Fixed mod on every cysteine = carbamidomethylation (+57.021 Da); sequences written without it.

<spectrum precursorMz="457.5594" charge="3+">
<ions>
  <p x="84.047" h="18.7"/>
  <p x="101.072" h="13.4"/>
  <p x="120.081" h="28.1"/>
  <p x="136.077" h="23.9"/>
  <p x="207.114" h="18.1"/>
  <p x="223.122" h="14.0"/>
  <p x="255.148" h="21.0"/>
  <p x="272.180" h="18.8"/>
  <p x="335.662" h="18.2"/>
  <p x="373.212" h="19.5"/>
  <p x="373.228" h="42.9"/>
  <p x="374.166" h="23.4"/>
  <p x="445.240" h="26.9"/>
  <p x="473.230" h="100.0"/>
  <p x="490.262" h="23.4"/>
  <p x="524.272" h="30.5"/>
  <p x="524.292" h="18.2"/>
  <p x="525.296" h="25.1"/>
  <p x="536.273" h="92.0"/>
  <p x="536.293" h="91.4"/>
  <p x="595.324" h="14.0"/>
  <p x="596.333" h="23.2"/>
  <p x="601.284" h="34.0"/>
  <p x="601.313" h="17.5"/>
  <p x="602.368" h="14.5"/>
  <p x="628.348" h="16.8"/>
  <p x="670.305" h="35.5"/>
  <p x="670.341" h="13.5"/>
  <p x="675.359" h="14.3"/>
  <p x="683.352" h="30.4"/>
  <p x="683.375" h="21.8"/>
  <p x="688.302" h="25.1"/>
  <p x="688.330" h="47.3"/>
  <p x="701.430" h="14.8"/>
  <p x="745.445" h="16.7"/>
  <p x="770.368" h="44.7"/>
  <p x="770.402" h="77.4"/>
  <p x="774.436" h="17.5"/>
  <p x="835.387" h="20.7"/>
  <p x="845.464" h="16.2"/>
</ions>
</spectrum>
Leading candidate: RCGVQSFYTPR
Confidence: secure, 99%
Modified residues: only the fixed ones | Mass error: +0.2 ppm | Matched intensity: 49% | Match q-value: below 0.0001 | Protein match: Centromere protein V (CENPV, Q7Z7K6) | Protein positions: 218-228 | Observed mass: 1369.656 Da
Interpreted peaks:
373.21	y3
536.29	y4
683.35	y5
770.37	y6
374.17	b3
473.23	b4
601.28	b5
688.33	b6
835.39	b7
255.15	y2-NH3
490.26	y8-H2O 2+
670.31	b6-H2O
335.66	b6-H2O 2+
101.07	imm(Q)
120.08	imm(F)
136.08	imm(Y)

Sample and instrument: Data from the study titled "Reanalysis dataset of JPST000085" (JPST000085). Sample species: Homo sapiens. Sample details: strain: 585A1 induced pluripotent stem cell line; material: cells. The protein sample was treated with trypsin for digestion. The instrument in this experiment was TripleTOF 5600.